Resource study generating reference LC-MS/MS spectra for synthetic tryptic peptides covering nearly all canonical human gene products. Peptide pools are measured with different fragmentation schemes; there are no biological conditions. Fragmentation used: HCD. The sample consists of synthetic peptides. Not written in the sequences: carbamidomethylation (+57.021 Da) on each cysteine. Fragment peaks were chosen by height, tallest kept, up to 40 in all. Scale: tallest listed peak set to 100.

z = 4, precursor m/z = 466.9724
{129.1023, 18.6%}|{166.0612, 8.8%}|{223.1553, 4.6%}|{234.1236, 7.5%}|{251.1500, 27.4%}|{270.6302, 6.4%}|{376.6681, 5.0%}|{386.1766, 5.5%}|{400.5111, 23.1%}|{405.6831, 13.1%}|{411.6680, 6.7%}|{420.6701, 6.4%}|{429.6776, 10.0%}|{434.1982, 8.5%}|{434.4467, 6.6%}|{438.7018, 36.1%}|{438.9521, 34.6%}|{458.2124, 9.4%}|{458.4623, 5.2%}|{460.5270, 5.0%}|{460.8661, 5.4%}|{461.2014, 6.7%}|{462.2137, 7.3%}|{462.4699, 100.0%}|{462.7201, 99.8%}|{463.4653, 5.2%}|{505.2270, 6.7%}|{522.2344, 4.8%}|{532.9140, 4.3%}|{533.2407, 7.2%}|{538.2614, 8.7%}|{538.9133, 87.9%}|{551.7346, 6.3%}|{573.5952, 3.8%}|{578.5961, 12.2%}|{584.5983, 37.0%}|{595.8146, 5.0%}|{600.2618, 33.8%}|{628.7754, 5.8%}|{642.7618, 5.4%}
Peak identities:
* 129.1023 = y1-H2O
* 223.1553 = a2
* 251.1500 = b2
* 400.5111 = y9+++
* 405.6831 = y6++
* 438.7018 = y14++++
* 438.9521 = y14++++ isotope
* 461.2014 = y7-H2O++
* 462.4699 = precursor-H2O++++
* 462.7201 = precursor-NH3++++
* 505.2270 = y12+++
* 522.2344 = y4
* 538.2614 = b5
* 538.9133 = y13+++
* 551.7346 = y8++
* 573.5952 = b14+++
* 584.5983 = y14+++
* 600.2618 = y9++
Candidate peptides: {"IHTGEKPYECKQCSK": "99%"}
Modifications: only the fixed ones
Formula: C78H125N23O26S2
Order not shown by the fragments: G4-E5, Y8-E9, C10-K11, Q12-S14